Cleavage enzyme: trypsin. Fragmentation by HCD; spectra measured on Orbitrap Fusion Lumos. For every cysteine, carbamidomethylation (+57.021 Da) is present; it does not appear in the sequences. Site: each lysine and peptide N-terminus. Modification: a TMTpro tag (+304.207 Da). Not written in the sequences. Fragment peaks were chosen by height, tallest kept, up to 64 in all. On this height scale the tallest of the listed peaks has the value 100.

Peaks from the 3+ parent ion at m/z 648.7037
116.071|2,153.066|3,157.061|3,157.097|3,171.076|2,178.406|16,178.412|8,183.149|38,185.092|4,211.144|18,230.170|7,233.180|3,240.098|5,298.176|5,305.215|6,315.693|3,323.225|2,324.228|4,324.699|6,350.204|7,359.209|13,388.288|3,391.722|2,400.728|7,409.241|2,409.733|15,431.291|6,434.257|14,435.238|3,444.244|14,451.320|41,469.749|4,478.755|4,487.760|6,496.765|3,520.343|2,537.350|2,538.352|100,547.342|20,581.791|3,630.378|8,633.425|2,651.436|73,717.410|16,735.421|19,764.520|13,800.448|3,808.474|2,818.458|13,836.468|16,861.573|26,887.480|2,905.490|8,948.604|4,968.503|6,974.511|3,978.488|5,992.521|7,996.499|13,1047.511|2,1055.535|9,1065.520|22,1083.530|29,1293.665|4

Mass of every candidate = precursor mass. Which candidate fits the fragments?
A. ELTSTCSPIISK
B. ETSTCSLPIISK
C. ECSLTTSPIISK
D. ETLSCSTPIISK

Answer A: ELTSTCSPIISK. Match counts for b and y ions: 14 for A, 9 for B, 11 for C and 10 for D.

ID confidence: 99%
Peak labels:
* 538.352 = y2
* 651.436 = y3
* 451.320 = y1
* 183.149 = int. PI-28
* 1083.530 = b7
* 861.573 = y5
* 1065.520 = b7-18
* 547.342 = b2
* 735.421 = b4
* 211.144 = int. PI
* 836.468 = b5
* 717.410 = b4-18
* 434.257 = b1
* 818.458 = b5-18
* 764.520 = y4
* 996.499 = b6
* 1055.535 = a7
* 630.378 = b3-18
* 305.215 = whole tag
* 968.503 = a6
* 431.291 = y5(2+)
* 298.176 = int. SPI
* 978.488 = b6-18
* 185.092 = int. SP
* 324.228 = int. PII
* 1293.665 = b9
* 948.604 = y6
* 157.097 = int. SP-28
* 520.343 = y2-18
* 633.425 = y3-18
* 808.474 = a5